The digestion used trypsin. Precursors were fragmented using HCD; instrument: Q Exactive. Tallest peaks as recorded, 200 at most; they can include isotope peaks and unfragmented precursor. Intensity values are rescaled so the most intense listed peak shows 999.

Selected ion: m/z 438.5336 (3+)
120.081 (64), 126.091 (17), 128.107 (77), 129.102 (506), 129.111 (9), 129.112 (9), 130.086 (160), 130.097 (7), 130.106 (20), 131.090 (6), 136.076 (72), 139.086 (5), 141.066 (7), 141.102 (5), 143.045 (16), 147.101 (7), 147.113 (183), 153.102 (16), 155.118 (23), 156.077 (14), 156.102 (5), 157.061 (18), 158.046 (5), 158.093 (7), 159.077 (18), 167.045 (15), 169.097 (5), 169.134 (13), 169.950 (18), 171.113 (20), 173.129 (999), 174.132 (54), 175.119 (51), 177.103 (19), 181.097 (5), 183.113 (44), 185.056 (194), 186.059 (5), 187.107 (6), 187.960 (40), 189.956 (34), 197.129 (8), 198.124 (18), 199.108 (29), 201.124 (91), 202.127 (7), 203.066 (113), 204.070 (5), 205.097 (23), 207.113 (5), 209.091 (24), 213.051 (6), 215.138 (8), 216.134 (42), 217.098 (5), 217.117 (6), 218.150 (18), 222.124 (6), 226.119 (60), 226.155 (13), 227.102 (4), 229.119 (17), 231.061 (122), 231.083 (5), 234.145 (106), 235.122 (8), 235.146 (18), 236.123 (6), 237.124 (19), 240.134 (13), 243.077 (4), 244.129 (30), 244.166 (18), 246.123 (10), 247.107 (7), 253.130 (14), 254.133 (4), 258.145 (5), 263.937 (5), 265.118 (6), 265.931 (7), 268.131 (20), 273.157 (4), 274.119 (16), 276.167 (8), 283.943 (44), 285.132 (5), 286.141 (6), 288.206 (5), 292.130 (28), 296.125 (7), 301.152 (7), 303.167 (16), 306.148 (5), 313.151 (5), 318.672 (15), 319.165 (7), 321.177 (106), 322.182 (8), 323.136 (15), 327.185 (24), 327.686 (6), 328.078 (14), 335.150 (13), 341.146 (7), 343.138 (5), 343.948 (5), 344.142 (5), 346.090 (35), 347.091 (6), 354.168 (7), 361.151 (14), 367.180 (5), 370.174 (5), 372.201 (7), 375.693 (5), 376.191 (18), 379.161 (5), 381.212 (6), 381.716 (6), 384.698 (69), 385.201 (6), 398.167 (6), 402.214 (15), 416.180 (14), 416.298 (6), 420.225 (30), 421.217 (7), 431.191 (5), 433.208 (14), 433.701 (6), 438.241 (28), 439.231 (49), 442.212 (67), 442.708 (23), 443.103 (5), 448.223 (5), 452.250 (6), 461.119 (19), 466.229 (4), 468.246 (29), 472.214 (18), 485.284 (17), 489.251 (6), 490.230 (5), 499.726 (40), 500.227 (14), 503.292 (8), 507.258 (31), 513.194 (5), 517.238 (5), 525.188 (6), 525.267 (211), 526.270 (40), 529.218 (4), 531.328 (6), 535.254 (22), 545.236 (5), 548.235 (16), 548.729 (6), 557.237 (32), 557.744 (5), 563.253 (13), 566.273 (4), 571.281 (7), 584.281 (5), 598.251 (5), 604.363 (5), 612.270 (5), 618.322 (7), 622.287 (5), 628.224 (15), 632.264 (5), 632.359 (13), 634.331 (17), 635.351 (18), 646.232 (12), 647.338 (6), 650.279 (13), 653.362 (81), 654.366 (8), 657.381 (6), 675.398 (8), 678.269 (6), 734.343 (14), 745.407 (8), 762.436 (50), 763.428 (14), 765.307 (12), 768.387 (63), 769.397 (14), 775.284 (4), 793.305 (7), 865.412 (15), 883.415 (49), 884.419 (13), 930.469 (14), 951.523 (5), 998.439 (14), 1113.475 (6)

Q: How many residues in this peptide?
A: The peptide is 12 residues long.

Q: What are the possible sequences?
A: SLDDN(+0.98)DKGFSSK
Confidence: secure, 99%

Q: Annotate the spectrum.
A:
y1	147.113
y2	234.145
y3	321.177
y4	468.246
y5	525.267
y6	653.362
y6^2	327.185
y7	768.387
y7^2	384.698
y8	883.415
y8^2	442.212
y9	998.439
y9^2	499.726
y10	1113.475
y10^2	557.237
b2	201.124
y1-H2O	129.102
y1-NH3	130.086
y2-H2O	216.134
y2-NH3	217.117
y3-H2O	303.167
y5-H2O	507.258
y6-H2O	635.351
y6-NH3^2	318.672
y7-H2O^2	375.693
y8-H2O	865.412
y8-H2O^2	433.208
y8-NH3^2	433.701
y10-H2O^2	548.235
y10-NH3^2	548.729
b2-H2O	183.113
a2	173.129
internal-GF-CO	177.103
internal-DD-CO	203.066
internal-GF	205.097
internal-LD	229.119
internal-DD	231.061
internal-DK	244.129
internal-GFS-H2O	274.119
internal-GFS	292.130
internal-DKG	301.152
internal-DDN(+0.98)	346.090
internal-GFSS	379.161
internal-N(+0.98)DKG	416.180
internal-KGFS	420.225
internal-DKGF	448.223
F immonium	120.081
y1-NH3 iso1	131.090
a2 iso1	174.132
b2 iso1	202.127
internal-DD-CO iso1	204.070
y2 iso1	235.146
y3 iso1	322.182
y6^2 iso1	327.686
internal-DDN(+0.98) iso1	347.091
y7^2 iso1	385.201
y9^2 iso1	500.227
y5 iso1	526.270
y10^2 iso1	557.744
y6 iso1	654.366
y8 iso1	884.419